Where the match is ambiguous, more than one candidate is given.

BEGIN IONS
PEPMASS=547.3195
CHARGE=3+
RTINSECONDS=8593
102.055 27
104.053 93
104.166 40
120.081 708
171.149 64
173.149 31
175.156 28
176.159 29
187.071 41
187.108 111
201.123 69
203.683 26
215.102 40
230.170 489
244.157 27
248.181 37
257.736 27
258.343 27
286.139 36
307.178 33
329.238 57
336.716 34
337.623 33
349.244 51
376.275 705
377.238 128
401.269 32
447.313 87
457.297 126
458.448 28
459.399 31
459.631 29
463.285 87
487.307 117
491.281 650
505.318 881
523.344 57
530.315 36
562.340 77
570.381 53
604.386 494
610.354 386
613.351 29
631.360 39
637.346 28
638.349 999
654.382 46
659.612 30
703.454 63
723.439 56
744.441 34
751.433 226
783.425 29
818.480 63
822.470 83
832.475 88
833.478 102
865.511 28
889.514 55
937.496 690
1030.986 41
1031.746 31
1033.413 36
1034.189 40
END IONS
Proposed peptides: {"(tmt)-FNFIADVVEK(tmt)": "99%"}
Theoretical neutral mass: 1638.9387 Da | Precursor error: -1.2 ppm | Bond coverage: 9 of 9 | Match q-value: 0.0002 | Source protein: Serine protease HTRA3 (Htra3, Q9D236) | Protein's organism: Mus musculus | Neutral mass: 1638.937 Da
Assigned peaks: 102.055 Imm-E; 120.081 Imm-F; 187.071 int AD; 187.108 int DV-CO; 215.102 int DV; 230.170 intact tag; 244.157 y2-H2O++; 286.139 int ADV; 349.244 a1; 376.275 y1; 377.238 b1; 463.285 a2; 487.307 y2-H2O; 491.281 b2; 505.318 y2; 604.386 y3; 610.354 a3; 638.349 b3; 703.454 y4; 723.439 a4; 751.433 b4; 818.480 y5; 822.470 b5; 889.514 y6; 937.496 b6

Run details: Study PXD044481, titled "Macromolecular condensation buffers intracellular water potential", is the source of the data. Source species: Mus musculus. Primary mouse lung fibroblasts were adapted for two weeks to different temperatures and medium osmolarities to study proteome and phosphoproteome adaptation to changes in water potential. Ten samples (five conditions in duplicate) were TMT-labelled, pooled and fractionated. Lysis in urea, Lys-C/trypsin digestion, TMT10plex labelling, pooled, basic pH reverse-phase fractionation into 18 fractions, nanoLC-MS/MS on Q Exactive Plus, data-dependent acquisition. Conditions of this sample: material: primary lung fibroblasts; tmt channels: control, hypoosmotic, hyperosmotic, low temperature, high temperature (duplicates) mixed in one run. The protease here was trypsin. Frag. method: HCD.